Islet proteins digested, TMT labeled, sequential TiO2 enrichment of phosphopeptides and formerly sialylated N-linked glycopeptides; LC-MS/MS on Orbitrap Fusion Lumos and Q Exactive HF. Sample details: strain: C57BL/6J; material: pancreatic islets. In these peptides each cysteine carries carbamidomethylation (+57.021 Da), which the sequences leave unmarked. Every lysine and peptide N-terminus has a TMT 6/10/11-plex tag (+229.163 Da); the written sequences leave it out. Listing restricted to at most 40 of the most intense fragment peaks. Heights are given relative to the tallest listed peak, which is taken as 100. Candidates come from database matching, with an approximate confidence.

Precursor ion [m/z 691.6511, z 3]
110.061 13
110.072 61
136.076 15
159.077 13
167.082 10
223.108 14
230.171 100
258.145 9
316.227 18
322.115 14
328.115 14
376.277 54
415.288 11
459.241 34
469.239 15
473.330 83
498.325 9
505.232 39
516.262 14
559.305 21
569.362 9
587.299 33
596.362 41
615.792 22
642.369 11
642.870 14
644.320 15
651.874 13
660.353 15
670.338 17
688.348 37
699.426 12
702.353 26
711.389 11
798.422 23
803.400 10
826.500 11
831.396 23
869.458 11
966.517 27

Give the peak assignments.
{"376.28": "y1+", "596.36": "y3+", "711.39": "y4+", "798.42": "y5+", "869.46": "y6+", "966.52": "y7+", "459.24": "b3+", "516.26": "b4+", "587.30": "b5+", "688.35": "b6+", "644.32": "y10-H3PO4++", "670.34": "b6-H2O+", "505.23": "b9-H3PO4++", "559.31": "a5+", "660.35": "a6+", "159.08": "int. AS", "110.07": "imm(H)", "136.08": "imm(Y)", "230.17": "intact tag"}

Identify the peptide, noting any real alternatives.
GGDGATHS[+79.9663]DPASDGYK
Reliability: 0.98

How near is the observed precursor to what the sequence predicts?
The calculated m/z comes out at 691.6491, for an error of +2.9 ppm.

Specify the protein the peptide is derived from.
Ensconsin (Map7, O88735), residues 13 to 28.

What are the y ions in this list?
y1, y3, y4, y5, y6 and y7.